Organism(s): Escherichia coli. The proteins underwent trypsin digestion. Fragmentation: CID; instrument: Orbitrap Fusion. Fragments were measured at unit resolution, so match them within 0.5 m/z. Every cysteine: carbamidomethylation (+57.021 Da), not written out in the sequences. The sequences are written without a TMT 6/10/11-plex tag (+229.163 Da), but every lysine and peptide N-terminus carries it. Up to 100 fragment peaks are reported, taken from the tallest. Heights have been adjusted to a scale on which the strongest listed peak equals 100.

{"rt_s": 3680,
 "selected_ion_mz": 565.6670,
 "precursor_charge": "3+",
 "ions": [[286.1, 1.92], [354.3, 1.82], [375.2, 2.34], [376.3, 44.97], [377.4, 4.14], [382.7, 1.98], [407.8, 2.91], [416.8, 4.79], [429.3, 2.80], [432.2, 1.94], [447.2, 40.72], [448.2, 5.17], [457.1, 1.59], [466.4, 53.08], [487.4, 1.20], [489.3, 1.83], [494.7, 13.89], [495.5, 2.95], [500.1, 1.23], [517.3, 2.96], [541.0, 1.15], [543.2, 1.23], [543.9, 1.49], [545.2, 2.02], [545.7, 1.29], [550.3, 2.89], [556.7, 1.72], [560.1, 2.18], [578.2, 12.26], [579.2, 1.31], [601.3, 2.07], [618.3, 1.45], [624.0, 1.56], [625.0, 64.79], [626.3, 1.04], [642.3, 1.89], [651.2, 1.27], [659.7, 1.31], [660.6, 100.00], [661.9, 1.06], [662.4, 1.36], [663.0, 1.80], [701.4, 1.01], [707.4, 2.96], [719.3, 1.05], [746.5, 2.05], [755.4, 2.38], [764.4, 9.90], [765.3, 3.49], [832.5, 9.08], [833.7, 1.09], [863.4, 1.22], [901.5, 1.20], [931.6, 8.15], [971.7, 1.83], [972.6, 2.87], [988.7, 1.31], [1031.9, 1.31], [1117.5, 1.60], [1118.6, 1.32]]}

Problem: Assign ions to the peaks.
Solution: 376.3 y1, 447.2 y2, 578.2 y3, 707.4 y4, 764.4 y5, 517.3 b3, 832.5 b6, 416.8 b6(2+), 931.6 b7, 466.4 b7(2+), 494.7 b8(2+), 625.0 b10(2+), 660.6 b11(2+), 429.3 y2-H2O, 746.5 y5-H2O, 407.8 b6-H2O(2+), 550.3 b9-H2O(2+), 377.4 y1 13C, 448.2 y2 13C, 579.2 y3 13C, 765.3 y5 13C

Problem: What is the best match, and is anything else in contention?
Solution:
1. STVTTLVGEMAK: 99%

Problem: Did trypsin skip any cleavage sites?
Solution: None present.